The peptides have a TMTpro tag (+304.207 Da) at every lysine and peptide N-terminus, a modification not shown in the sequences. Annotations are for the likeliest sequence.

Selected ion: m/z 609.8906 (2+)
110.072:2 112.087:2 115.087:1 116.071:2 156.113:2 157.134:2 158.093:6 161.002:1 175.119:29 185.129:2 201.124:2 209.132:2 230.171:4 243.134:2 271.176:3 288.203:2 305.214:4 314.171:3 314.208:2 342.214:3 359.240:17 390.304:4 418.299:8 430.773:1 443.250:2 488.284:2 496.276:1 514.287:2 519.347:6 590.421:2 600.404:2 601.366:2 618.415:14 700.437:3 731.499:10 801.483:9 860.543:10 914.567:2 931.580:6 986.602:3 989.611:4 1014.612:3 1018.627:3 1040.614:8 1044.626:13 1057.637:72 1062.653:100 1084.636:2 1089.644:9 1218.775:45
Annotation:
m/z 112.087: Imm-R-NH3
m/z 158.093: y1-NH3
m/z 175.119: y1
m/z 271.176: y2-NH3
m/z 288.203: y2
m/z 305.214: intact tag
m/z 314.171: internal LEA
m/z 314.208: internal TVL
m/z 342.214: y3-NH3
m/z 359.240: y3
m/z 390.304: a1
m/z 418.299: b1
m/z 443.250: internal TVLE
m/z 488.284: y4
m/z 519.347: b2
m/z 590.421: a3
m/z 600.404: b3-H2O
m/z 601.366: y5
m/z 618.415: b3
m/z 700.437: y6
m/z 731.499: b4
m/z 801.483: y7
m/z 860.543: b5
m/z 931.580: b6
m/z 1218.775: precursor
Candidate sequences:
- ITVLEALR: 0.99
PTMs: only the fixed ones | Chemical formula: C49[13C]7H100N12[15N]2O15 | Theoretical neutral mass: 1217.7668 Da | Matched intensity: 44% | Measured neutral mass: 1217.767 Da | Order not shown by the fragments: none

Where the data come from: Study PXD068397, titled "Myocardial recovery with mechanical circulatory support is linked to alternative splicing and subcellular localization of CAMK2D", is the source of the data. The sample was taken from Homo sapiens. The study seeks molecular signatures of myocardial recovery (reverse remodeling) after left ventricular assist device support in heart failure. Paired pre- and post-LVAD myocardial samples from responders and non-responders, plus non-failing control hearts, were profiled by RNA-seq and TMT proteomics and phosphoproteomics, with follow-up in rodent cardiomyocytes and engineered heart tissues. Proteolysis: trypsin. Instrument = Q Exactive HF-X. Note that fragments of known charge are reported as if singly charged.